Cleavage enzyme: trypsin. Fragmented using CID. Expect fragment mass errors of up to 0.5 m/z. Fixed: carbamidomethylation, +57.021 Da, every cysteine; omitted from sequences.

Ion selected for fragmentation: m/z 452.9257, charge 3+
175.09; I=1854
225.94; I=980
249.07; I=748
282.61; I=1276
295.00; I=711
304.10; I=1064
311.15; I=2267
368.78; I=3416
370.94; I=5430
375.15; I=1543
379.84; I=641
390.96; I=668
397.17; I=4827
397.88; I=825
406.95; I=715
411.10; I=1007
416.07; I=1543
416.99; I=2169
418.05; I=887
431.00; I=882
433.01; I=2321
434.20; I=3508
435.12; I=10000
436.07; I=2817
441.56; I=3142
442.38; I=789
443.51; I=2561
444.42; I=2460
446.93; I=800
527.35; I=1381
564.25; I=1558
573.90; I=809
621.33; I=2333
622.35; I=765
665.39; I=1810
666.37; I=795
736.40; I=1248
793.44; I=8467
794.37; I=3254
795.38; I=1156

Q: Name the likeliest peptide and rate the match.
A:
#1 NPVIIAGAGLFER: 99%

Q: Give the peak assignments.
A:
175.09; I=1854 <y1>
225.94; I=980 <unassigned>
249.07; I=748 <unassigned>
282.61; I=1276 <y4²⁺>
295.00; I=711 <unassigned>
304.10; I=1064 <y2>
311.15; I=2267 <b3>
368.78; I=3416 <b8²⁺>
370.94; I=5430 <unassigned>
375.15; I=1543 <y7²⁺>
379.84; I=641 <unassigned>
390.96; I=668 <unassigned>
397.17; I=4827 <b9²⁺>
397.88; I=825 <unassigned>
406.95; I=715 <unassigned>
411.10; I=1007 <y8²⁺>
416.07; I=1543 <unassigned>
416.99; I=2169 <unassigned>
418.05; I=887 <unassigned>
431.00; I=882 <unassigned>
433.01; I=2321 <unassigned>
434.20; I=3508 <y3-NH3>
435.12; I=10000 <unassigned>
436.07; I=2817 <unassigned>
441.56; I=3142 <unassigned>
442.38; I=789 <unassigned>
443.51; I=2561 <unassigned>
444.42; I=2460 <unassigned>
446.93; I=800 <p-H2O³⁺>
527.35; I=1381 <b11²⁺>
564.25; I=1558 <y4>
573.90; I=809 <unassigned>
621.33; I=2333 <y5>
622.35; I=765 <unassigned>
665.39; I=1810 <b7>
666.37; I=795 <b7 M+1>
736.40; I=1248 <b8>
793.44; I=8467 <b9>
794.37; I=3254 <b9 M+1>
795.38; I=1156 <unassigned>

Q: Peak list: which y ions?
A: y1, y2, y4, y5, y7 and y8.

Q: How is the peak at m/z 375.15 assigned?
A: m/z 375.15 = y7²⁺; the last 7 residues (GAGLFER), charge 2+.